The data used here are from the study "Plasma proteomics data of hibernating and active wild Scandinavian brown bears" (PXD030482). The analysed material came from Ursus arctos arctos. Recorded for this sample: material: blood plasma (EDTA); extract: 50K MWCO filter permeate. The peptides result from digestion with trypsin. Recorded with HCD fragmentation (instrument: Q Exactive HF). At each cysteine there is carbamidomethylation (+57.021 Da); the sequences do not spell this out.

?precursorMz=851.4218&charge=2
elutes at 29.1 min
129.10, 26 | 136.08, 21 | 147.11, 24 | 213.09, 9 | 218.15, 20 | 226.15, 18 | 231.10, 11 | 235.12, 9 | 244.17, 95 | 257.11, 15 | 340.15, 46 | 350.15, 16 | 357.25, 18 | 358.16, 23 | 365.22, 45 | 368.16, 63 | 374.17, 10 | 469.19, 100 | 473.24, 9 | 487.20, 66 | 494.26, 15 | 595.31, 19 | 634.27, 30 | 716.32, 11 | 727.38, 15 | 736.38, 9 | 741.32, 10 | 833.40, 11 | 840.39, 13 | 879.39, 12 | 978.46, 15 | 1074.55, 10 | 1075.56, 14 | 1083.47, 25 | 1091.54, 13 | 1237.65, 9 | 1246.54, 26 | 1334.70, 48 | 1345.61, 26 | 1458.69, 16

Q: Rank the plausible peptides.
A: TEHPFEVNEYVLPK
ID confidence: 90%
Alternative assignments: n/a

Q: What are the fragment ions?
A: {"y1-H2O": 129.10, "immonium Y": 136.08, "y1": 147.11, "b2-H2O": 213.09, "y2-H2O": 226.15, "b2": 231.10, "int. HP": 235.12, "y2": 244.17, "b3-H2O": 350.15, "y3": 357.25, "b3": 368.16, "int. PFE": 374.17, "int. PFEV": 473.24, "int. PFEVNE": 716.32, "y12-H2O++": 727.38, "y12++": 736.38, "b6": 741.32, "b7": 840.39, "b9": 1083.47, "y10": 1237.65, "b10": 1246.54, "y11": 1334.70, "b11": 1345.61, "b12": 1458.69}

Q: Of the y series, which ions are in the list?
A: y1, y2, y3, y10, y11 and y12.